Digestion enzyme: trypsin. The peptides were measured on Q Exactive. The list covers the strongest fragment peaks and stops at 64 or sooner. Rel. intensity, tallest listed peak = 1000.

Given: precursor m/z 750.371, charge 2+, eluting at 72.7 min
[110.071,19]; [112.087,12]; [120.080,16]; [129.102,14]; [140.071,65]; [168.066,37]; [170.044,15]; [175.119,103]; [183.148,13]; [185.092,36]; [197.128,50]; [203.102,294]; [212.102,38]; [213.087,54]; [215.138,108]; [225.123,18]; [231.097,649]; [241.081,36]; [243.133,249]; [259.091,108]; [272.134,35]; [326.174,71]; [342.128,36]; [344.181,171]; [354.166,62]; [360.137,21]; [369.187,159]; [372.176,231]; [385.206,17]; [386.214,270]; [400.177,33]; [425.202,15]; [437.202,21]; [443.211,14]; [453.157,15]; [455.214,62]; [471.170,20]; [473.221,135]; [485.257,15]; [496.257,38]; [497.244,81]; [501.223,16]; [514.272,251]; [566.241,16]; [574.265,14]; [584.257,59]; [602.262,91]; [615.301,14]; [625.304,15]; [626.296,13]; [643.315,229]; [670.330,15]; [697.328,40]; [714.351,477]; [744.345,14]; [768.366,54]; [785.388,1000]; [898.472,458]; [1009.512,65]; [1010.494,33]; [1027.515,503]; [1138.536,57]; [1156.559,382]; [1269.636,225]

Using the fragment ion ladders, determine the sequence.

With a charge of 2+, the precursor at m/z 750.371 amounts to 1498.727 Da as a neutral molecule.

y ladder, starting at 19.018 for water plus a proton, read from the C-terminus:
y1 175.119: +156.101 = R
y3 386.214: +211.095 = a mass that would fit N + P
y4 514.272: +128.058 = Q
y5 643.315: +129.043 = E
y6 714.351: +71.036 = A
y7 785.388: +71.037 = A
y8 898.472: +113.084 = L/I
y9 1027.515: +129.043 = E
y10 1156.559: +129.044 = E
y11 1269.636: +113.077 = L/I
How far from the last y ion to MH+? 230.10 = a mass that would fit E + T, or M + V

b ions read from the N-terminal end; the starting point is a proton (1.007):
b2 231.097: +230.090 = a mass that would fit E + T, or M + V
b3 344.181: +113.084 = L/I
b4 473.221: +129.040 = E
b5 602.262: +129.041 = E

What the steps support is {230.090}LEELAAEQ{211.095}R; they leave the rest open. L = Leu or Ile.

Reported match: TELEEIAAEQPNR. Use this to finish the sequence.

230.090: TE, 230.090 by calculation
211.095: PN, 211.096 by calculation
Whole peptide: calculated 1498.726 Da, measured 1498.727.

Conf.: almost certain, 99%
Labelled peaks:
112.09	imm. R-17
175.12	y1
203.10	a2
212.10	int(PN)
213.09	b2-18
215.14	int(EL-28)
225.12	int(EL-18)
231.10	b2
241.08	int(EE-18)
243.13	int(EL)
259.09	int(EE)
272.13	y2-17
344.18	b3
354.17	int(ELE-18)
369.19	y3-17
372.18	int(ELE)
385.21	int(EIAA)
386.21	y3
443.21	int(EEIA)
455.21	b4-18
473.22	b4
485.26	int(LEEI)
497.24	y4-17
514.27	y4
584.26	b5-18
602.26	b5
625.30	y5-18
643.32	y5
714.35	y6
785.39	y7
898.47	y8
1009.51	y9-18
1010.49	y9-17
1027.52	y9
1138.54	y10-18
1156.56	y10
1269.64	y11